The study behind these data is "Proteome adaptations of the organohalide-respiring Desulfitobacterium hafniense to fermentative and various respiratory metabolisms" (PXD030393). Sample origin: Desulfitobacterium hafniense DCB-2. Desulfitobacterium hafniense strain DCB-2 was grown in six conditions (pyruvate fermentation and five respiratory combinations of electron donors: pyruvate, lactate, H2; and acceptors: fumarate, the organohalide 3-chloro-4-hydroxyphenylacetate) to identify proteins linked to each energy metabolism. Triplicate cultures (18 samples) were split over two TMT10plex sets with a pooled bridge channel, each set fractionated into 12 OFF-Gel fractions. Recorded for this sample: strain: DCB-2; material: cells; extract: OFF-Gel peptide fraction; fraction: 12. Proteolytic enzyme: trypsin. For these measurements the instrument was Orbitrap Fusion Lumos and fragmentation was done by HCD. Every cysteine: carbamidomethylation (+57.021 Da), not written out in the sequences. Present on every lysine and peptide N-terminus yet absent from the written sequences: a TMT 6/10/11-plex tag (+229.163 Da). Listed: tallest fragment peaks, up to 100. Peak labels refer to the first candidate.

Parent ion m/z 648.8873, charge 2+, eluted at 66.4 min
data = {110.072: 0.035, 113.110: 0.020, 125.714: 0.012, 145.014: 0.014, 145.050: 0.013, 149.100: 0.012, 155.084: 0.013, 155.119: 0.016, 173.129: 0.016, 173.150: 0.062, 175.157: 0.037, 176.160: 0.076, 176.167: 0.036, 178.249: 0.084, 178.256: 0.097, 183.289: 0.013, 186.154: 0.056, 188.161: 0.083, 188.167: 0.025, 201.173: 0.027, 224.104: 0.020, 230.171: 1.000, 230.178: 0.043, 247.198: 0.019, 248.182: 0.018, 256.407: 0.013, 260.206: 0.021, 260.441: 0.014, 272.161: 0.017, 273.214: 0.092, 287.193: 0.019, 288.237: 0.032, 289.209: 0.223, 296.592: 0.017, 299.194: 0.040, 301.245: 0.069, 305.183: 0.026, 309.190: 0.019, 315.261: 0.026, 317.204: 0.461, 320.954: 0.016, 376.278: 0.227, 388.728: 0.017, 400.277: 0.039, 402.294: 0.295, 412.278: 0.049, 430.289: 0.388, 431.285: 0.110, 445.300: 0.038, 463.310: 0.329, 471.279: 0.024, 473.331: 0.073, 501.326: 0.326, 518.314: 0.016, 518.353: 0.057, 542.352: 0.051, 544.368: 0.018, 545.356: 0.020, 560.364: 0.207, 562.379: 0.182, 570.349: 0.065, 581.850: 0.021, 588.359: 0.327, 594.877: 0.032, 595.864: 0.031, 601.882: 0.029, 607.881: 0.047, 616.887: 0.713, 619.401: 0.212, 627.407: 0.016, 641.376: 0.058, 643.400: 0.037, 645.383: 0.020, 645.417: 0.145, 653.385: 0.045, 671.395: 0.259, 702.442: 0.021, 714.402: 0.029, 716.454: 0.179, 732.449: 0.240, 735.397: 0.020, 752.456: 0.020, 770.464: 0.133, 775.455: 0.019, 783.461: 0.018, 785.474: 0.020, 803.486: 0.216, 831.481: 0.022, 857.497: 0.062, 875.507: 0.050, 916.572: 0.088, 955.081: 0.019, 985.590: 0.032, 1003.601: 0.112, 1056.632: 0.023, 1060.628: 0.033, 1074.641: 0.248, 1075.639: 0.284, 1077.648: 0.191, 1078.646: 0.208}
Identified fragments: intact tag (230.171); parent-CH4SO^2+ (616.887); b1 (317.204); b2 (430.289); y2 (463.310); b4 (588.359); b3 (501.326); a2 (402.294); b5-CH4SO (671.395); y5-CH4SO (732.449); y1 (376.278); a1 (289.209); y6-CH4SO (803.486); a4 (560.364); y3 (562.379); y4-CH4SO (645.417); b6-CH4SO (770.464); y7-CH4SO (916.572); a3 (473.331); b4-H2O (570.349); b7-CH4SO (857.497); b2-H2O (412.278); y2-H2O (445.300); y3-NH3 (545.356); b5 (735.397); y3-H2O (544.368); internal LAS (272.161)
Putative peptide: SLASM(+15.99)VSK
Estimated confidence: 99%
Calculated mass: 1295.7525 Da; Error: +5.8 ppm; Intensity explained: 63%; Backbone bonds with an ion: 7 of 7; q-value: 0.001; Source protein: Methyl-accepting chemotaxis sensory transducer (Dhaf_1373, B8G2B1); Protein's organism: Desulfitobacterium hafniense; Observed mass: 1295.760 Da; Stretches of unproven order: none